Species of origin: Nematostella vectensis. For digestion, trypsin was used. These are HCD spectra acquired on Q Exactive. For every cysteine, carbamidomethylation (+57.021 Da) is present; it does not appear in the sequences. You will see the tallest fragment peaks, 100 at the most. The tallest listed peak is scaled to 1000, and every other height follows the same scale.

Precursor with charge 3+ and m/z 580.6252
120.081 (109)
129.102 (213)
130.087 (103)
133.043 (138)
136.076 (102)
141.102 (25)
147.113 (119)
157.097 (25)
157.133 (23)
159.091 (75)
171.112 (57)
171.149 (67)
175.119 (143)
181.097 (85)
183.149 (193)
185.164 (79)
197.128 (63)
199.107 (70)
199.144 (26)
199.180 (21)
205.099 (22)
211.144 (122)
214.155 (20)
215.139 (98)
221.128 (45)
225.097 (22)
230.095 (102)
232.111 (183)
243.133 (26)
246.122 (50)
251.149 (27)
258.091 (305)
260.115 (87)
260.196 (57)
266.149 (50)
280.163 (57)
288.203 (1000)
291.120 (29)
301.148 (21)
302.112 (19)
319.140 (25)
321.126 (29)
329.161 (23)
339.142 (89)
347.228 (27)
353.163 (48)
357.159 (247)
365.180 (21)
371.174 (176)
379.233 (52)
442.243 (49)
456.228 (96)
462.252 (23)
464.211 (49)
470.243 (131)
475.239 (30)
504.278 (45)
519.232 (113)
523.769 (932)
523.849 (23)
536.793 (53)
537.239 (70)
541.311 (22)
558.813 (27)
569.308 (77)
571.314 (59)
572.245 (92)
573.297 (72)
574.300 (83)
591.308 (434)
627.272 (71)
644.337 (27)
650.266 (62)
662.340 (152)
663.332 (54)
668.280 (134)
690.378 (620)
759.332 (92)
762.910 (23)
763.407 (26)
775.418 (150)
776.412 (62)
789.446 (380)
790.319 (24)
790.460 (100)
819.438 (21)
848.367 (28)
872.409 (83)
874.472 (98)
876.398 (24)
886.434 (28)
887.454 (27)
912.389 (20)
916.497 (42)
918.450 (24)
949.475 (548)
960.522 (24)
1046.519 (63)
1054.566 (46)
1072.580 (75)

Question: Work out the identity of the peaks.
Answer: 147.113 y1+ +K, 260.196 y2+ +L, 347.228 y3+ +S, 462.252 y4+ +D, 591.308 y5+ +E, 662.340 y6+ +A, 775.418 y7+ +L, 874.472 y8+ +V, 1072.580 y10+ +PT, 536.793 y10++, 225.097 b2+ +HS, 339.142 b3+ +N, 537.239 b5+ +PT, 668.280 b6+ +M, 129.102 y1-H2O+, 130.087 y1-NH3+, 573.297 y5-H2O+, 1054.566 y10-H2O+, 321.126 b3-H2O+, 519.232 b5-H2O+, 260.115 b5-H2O++, 650.266 b6-H2O+, 848.367 b8-H2O+

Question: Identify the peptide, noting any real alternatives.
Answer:
#1 HSNPTMPTVLAEDSLK (almost certain)

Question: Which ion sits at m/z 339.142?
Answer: Peak m/z 339.142 -> b3+: the first 3 residues (HSN), charge 1+.

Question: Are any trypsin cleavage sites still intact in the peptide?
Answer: Missed sites: 0.